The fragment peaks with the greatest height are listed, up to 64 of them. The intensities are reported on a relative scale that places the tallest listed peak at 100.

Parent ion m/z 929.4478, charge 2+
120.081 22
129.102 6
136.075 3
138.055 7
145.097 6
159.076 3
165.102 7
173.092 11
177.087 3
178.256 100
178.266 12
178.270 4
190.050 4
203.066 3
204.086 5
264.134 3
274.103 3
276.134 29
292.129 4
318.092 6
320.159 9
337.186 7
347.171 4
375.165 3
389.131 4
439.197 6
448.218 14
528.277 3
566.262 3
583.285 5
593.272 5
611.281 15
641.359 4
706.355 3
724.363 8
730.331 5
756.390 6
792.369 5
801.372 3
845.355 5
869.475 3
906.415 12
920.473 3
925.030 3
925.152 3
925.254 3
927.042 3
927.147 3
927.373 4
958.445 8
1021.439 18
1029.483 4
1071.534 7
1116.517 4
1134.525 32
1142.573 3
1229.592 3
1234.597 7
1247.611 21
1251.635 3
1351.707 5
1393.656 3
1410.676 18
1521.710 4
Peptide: TAFQYIIDNKGIDSDAS
ID confidence: almost certain
Molecular formula: C81H124N20O30; Calculated mass: 1856.8792 Da; Mass error: +1.0 ppm; Share of listed intensity explained: 56%; Source protein: Cathepsin S (CTSS, P25774); Location: 187-203; Species: Homo sapiens
Matched peaks:
mz,ion
177.087,y2
792.369,y8
906.415,y9
1021.439,y10
1134.525,y11
1247.611,y12
1410.676,y13
173.092,b2
320.159,b3
448.218,b4
611.281,b5
724.363,b6
1251.635,b11
159.076,y2-H2O
274.103,y3-H2O
1116.517,y11-H2O
1229.592,y12-H2O
1393.656,y13-NH3
1521.710,y14-NH3
593.272,b5-H2O
706.355,b6-H2O
1234.597,b11-NH3
145.097,a2
583.285,a5
203.066,internal DS
264.134,internal QY-CO
276.134,internal FQ
292.129,internal QY
318.092,internal DSD
347.171,internal AFQ
389.131,internal DSDA
439.197,internal FQY
120.081,imm. F
136.075,imm. Y

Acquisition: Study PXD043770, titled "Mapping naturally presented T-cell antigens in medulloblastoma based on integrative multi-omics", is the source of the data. The sample analysed here came from Homo sapiens. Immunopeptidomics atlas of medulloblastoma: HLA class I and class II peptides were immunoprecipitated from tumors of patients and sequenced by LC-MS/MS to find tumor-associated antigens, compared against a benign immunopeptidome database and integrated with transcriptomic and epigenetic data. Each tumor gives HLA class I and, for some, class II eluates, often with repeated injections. Sample details: material: brain tumor tissue; clinical group: medulloblastoma; extract: HLA class II immunoprecipitation (Tü39 and L243). Measurement was carried out with no protease digestion. Note that the data were acquired on Orbitrap Fusion Lumos with HCD fragmentation.